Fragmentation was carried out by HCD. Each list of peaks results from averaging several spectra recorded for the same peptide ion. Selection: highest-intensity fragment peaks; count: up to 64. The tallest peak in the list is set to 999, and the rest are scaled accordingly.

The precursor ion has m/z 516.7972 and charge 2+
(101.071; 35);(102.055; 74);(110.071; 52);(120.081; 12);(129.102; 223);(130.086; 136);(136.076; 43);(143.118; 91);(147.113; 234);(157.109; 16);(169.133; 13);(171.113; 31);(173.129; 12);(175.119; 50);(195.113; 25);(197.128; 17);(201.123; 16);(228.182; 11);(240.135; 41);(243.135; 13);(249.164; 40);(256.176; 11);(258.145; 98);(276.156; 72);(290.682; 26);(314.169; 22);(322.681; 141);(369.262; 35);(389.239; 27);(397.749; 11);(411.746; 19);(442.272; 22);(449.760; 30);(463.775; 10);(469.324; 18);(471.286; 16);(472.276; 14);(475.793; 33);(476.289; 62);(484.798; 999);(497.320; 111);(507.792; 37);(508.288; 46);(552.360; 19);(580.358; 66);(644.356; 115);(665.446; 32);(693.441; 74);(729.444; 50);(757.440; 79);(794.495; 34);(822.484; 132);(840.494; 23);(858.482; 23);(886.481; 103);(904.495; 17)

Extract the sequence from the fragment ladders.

The precursor, m/z 516.7972 with charge state 2+, has neutral mass 1031.580 Da.

y series | from C-terminus | start H2O + H+ (19.018):
y1 147.113: +128.095 = K
y2 276.156: +129.043 = E
y3 389.239: +113.083 = L/I
Taking the last y ion from MH+ leaves 643.35 = a stretch that the mass alone does not identify

b ladder from the N-terminus, baseline proton = 1.007:
b2 256.176: +255.169 = possibly R + V (order not shown)
b3 369.262: +113.086 = L/I
b4 497.320: +128.058 = Q
b5 644.356: +147.036 = M(+15.99)
b6 757.440: +113.084 = L/I
b7 886.481: +129.041 = E
From the last b ion up to MH+ less water: 128.10 = K

Result: [gap 255.169]LQM[+15.9949]LEK, incomplete where a mass is shown. Any L could be I.

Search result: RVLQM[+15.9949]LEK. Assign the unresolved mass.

RV weighs 255.170, for the gap of 255.169.
Calculated mass 1031.580 Da; observed 1031.580 Da.

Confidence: almost certain
Explained peaks: 147.11: y1, 276.16: y2, 389.24: y3, 256.18: b2, 369.26: b3, 497.32: b4, 249.16: b4++, 644.36: b5, 322.68: b5++, 757.44: b6, 886.48: b7, 129.10: y1-H2O, 130.09: y1-NH3, 258.15: y2-H2O, 472.28: y4-CH4SO, 858.48: y7-H2O, 580.36: b5-CH4SO, 314.17: b5-NH3++, 693.44: b6-CH4SO, 822.48: b7-CH4SO, 228.18: a2, 469.32: a4, 729.44: a6, 484.80: prec-CH4SO++, 507.79: prec-H2O++, 508.29: prec-NH3++, 101.07: immonium Q, 102.06: immonium E